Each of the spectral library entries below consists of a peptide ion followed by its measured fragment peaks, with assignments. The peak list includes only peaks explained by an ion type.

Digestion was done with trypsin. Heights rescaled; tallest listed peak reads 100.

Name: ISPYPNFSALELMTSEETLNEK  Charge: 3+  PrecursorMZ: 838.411
• {102.055, 17} = Imm-E
• {104.053, 24} = Imm-M
• {120.081, 45} = Imm-F
• {129.102, 22} = y1-18
• {130.086, 14} = y1-17
• {136.075, 52} = Imm-Y
• {147.112, 23} = y1
• {173.128, 33} = a2
• {183.113, 10} = b2-18
• {187.144, 10} = int(TL-28)
• {189.086, 10} = int(TS)
• {201.123, 35} = b2
• {212.102, 23} = int(PN)
• {215.138, 17} = int(TL)
• {217.081, 12} = int(SE)
• {233.128, 48} = int(PY-28)
• {243.133, 21} = int(LE)
• {258.145, 15} = y2-18
• {261.123, 32} = int(PY)
• {276.154, 16} = y2
• {280.165, 12} = b3-18
• {359.170, 22} = int(PNF)
• {373.170, 15} = y3-17
• {390.197, 63} = y3
• {433.243, 14} = a4
• {461.238, 12} = b4
• {503.281, 31} = y4
• {517.241, 12} = y9-17^2
• {604.329, 44} = y5
• {619.284, 17} = int(PYPNF)
• {706.318, 11} = int(PYPNFS)
• {715.359, 11} = y6-18
• {733.371, 44} = y6
• {819.399, 12} = b7
• {862.412, 44} = y7
• {949.444, 86} = y8
• {977.469, 23} = b9
• {1032.480, 14} = y9-18
• {1050.493, 100} = y9
• {1163.519, 20} = y10-18
• {1181.531, 44} = y10
• {1201.588, 10} = b11-18
• {1219.597, 44} = b11
• {1294.621, 16} = y11
• {1332.683, 13} = b12
Est. probability: 0.99

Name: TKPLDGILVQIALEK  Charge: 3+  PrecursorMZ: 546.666
• {129.102, 100} = y1-18
• {130.086, 24} = y1-17
• {147.112, 52} = y1
• {230.149, 29} = b2
• {258.144, 36} = y2-18
• {276.154, 30} = y2
• {286.140, 15} = int(LDG)
• {313.187, 16} = int(QIA)
• {326.170, 41} = int(PLD)
• {341.217, 20} = int(LVQ)
• {342.205, 20} = y6-18^2
• {383.191, 45} = int(PLDG)
• {389.238, 40} = y3
• {412.255, 16} = int(VQIA)
• {460.275, 79} = y4
• {496.276, 49} = int(PLDGI)
• {573.359, 81} = y5
• {609.361, 23} = int(PLDGIL)
• {612.333, 32} = b6
• {683.408, 18} = y6-18
• {684.391, 62} = y6-17
• {701.417, 81} = y6
• {725.416, 71} = b7
• {800.484, 70} = y7
• {838.500, 36} = b8
• {913.566, 28} = y8
Est. probability: 0.99

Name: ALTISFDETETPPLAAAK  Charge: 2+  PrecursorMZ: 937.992
• {120.081, 13} = Imm-F
• {129.102, 20} = y1-18
• {130.086, 7} = y1-17
• {147.112, 13} = y1
• {157.133, 7} = a2
• {185.128, 19} = b2
• {187.144, 15} = int(LT-28)
• {197.128, 6} = int(LT-18)
• {201.123, 5} = y2-17
• {215.139, 13} = int(LT)
• {218.149, 11} = y2
• {268.165, 41} = b3-18
• {284.160, 5} = int(TIS-18)
• {286.175, 36} = b3
• {289.186, 12} = y3
• {302.170, 6} = int(TIS)
• {350.134, 4} = int(SFD)
• {360.223, 9} = y4
• {379.233, 6} = int(PPLA)
• {381.248, 16} = b4-18
• {392.144, 4} = int(FDE)
• {450.271, 11} = int(PPLAA)
• {468.280, 5} = b5-18
• {521.306, 7} = int(PPLAAA)
• {570.362, 9} = y6
• {667.411, 100} = y7
• {768.459, 26} = y8
• {897.501, 11} = y9
• {998.551, 21} = y10
• {1127.590, 16} = y11
• {1242.621, 24} = y12
• {1389.686, 22} = y13
• {1476.718, 33} = y14
Est. probability: 0.99

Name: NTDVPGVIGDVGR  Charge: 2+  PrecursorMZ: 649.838
• {155.082, 5} = int(PG)
• {175.119, 3} = y1
• {198.087, 4} = b2-18
• {199.071, 4} = b2-17
• {216.097, 51} = b2
• {313.113, 11} = b3-18
• {331.124, 28} = b3
• {331.208, 20} = y3
• {503.256, 3} = y5
• {616.339, 10} = y6
• {772.431, 4} = y8
• {869.482, 100} = y9
• {968.550, 6} = y10
• {1083.577, 6} = y11
Est. probability: 0.99

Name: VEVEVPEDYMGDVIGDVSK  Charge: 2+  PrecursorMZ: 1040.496
• {129.102, 7} = y1-18
• {136.076, 5} = Imm-Y
• {147.113, 6} = y1
• {199.107, 2} = int(PE-28)
• {201.123, 21} = a2
• {211.107, 5} = b2-18
• {227.102, 4} = int(PE)
• {229.118, 100} = b2
• {234.145, 8} = y2
• {310.175, 5} = b3-18
• {328.186, 60} = b3
• {333.213, 4} = y3
• {340.150, 8} = int(EVE-18)
• {342.129, 5} = int(PED)
• {358.160, 23} = int(EVE)
• {429.234, 15} = a4
• {439.218, 12} = b4-18
• {448.240, 2} = y4
• {457.228, 83} = b4
• {505.261, 20} = y5
• {528.302, 11} = a5
• {556.297, 12} = b5
• {618.344, 9} = y6
• {636.231, 6} = int(PEDYM)
• {717.414, 10} = y7
• {762.847, 44} = y14^2
• {812.378, 5} = y15^2
• {889.459, 14} = y9
• {1183.567, 11} = y11
• {1298.592, 8} = y12
• {1427.639, 5} = y13
• {1506.673, 8} = y14-18
• {1524.686, 89} = y14
• {1623.747, 6} = y15
Est. probability: 0.99